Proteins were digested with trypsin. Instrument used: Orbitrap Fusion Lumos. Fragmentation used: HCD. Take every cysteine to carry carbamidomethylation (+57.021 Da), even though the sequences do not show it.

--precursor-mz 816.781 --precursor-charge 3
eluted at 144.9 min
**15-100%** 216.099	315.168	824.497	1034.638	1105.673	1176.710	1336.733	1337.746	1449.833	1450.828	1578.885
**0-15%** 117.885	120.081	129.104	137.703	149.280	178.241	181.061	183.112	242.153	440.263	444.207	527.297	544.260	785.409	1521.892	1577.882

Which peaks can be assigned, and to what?
ion	m/z
y4	440.263
y5 +S	527.297
y8 +ALL	824.497
y10 +PI	1034.638
y11 +A	1105.673
y12 +A	1176.710
y13 +C	1336.733
y14 +I	1449.833
y16 +GA	1577.882
b2 +SQ	216.099
b3 +V	315.168
b4 +E	444.207
y1-H2O	129.104
y14 iso1	1450.828
y16 iso1	1578.885

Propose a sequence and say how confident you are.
{"SQVESGGLIGAICAAPIALLSHGVK": "99%"}

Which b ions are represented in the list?
b2, b3 and b4.

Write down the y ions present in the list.
y4, y5, y8, y10, y11, y12, y13, y14 and y16.

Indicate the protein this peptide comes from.
Glutathione-independent glyoxalase DJR-1.1 (djr-1.1, P90994), residues 94 to 118.

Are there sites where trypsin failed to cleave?
None.